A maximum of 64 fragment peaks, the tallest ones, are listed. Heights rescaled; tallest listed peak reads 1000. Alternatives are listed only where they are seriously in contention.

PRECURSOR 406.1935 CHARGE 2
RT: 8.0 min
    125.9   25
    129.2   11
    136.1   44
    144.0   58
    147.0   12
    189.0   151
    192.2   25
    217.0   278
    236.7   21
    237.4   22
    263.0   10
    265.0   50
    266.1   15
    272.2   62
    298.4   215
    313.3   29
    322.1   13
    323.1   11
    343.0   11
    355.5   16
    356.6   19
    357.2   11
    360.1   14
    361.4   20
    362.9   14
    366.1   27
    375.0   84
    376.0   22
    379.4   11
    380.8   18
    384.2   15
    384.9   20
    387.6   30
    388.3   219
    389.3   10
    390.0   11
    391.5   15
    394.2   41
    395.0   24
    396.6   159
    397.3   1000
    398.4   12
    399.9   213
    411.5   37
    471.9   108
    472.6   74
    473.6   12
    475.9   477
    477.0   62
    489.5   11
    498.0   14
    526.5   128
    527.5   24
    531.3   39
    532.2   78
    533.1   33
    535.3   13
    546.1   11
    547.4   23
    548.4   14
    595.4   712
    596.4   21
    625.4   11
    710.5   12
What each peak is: {"595.4": "y5", "298.4": "y5++", "217.0": "b2 +DT", "394.2": "y3-NH3", "189.0": "a2", "397.3": "prec-H2O++", "136.1": "imm Y", "596.4": "y5 iso1"}
Best hit: DTPSYTK, probability 0.80; or none of these, probability 0.20
Measured neutral mass: 810.372 Da

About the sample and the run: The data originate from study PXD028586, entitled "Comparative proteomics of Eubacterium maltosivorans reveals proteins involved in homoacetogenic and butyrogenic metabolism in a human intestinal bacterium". Species of origin: Eubacterium maltosivorans. Sample conditions: material: cells; time: late exponential phase. Enzyme used for proteolysis: trypsin. Acquired on LTQ Orbitrap with CID. Fragment m/z values are accurate only to about 0.5.